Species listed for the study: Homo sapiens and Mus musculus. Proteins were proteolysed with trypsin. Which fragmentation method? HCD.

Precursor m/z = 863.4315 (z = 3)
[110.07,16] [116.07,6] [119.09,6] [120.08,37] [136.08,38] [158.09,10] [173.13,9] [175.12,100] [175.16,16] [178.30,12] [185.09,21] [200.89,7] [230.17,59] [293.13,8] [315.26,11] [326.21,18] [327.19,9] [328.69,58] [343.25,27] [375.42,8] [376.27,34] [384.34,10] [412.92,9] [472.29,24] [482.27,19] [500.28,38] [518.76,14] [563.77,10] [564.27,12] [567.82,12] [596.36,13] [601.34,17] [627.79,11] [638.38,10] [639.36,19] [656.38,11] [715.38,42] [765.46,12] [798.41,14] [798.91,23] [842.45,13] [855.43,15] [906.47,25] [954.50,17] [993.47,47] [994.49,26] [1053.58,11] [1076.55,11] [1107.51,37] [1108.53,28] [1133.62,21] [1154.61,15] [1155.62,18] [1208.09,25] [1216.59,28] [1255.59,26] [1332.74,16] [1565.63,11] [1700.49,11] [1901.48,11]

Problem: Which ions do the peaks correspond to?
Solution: {"F immonium": 120.08, "Y immonium": 136.08, "y1-NH3": 158.09, "y1": 175.12, "tag ion": 230.17, "a1": 315.26, "y5^2": 328.69, "b1": 343.25, "b2": 472.29, "y4-H2O": 482.27, "y4": 500.28, "b3": 601.34, "y5-H2O": 638.38, "y5-NH3": 639.36, "y5": 656.38, "b4": 715.38, "y13^2": 798.41, "y13^2+i": 798.91, "y7-NH3": 855.43, "y8-NH3": 954.50, "b6": 993.47, "y16^2": 994.49, "y9-NH3": 1053.58, "b7": 1107.51, "y10-NH3": 1154.61, "y10-NH3+i": 1155.62}

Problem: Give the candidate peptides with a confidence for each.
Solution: [TMT6plex]-LEENYDNFYTVVTDRPLDR (99%)

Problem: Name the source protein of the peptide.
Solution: Protocadherin-17 (PCDH17, O14917, Homo sapiens), residues 414 to 432; the same sequence is also encoded elsewhere (other genes: 1).

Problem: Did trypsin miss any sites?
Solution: None were missed.

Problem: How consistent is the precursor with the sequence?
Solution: A theoretical m/z of 863.4325 puts the error at -1.2 ppm.

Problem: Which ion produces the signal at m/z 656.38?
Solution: The peak at m/z 656.38 is y5: the last 5 residues (RPLDR), charge 1+.